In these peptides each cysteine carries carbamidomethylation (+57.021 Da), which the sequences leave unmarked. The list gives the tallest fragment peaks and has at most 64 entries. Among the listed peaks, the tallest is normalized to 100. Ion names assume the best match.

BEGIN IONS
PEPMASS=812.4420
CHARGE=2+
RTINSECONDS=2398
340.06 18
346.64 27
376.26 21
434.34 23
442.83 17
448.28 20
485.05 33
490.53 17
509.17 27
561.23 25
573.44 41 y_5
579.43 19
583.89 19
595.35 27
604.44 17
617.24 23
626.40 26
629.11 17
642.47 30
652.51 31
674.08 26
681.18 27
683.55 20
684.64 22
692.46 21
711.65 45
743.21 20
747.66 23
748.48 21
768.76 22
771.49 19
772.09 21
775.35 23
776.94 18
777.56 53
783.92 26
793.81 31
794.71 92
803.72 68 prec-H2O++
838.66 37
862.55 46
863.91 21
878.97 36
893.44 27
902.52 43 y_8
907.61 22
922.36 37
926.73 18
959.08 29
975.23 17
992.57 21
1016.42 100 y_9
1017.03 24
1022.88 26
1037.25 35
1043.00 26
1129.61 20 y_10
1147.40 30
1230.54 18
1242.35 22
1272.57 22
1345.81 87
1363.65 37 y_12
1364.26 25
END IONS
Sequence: LM[Oxidation]SFLNVETAEIIK, firm
Chemical formula: C73H122N16O23S
Monoisotopic mass: 1622.8589 Da
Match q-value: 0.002
Protein match: R-phenyllactate dehydratase subunit alpha (fldB, A0A136WE19)
Measured neutral mass: 1622.869 Da

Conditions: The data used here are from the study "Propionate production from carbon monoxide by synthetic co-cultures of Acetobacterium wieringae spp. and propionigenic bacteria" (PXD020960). Species listed for the study: Acetobacterium wieringae and Anaerotignum neopropionicum DSM 3847. Sample conditions: strain: Acetobacterium wieringae strain JM + Anaerotignum neopropionicum DSM 3847; material: cell pellet; treatment: carbon monoxide with 20 mM acetate; medium: basal medium with 1 mM formate, 0.1 g/L yeast extract, 20 mM acetate, CO/N2/CO2 (50:30:20) headspace; time: day 4; extract: SDS lysate, in-gel trypsin digest; fraction: gel slice 2. Digest: trypsin. Which instrument and fragmentation? LTQ Orbitrap and CID. The fragment scans are low resolution (about ±0.5 m/z).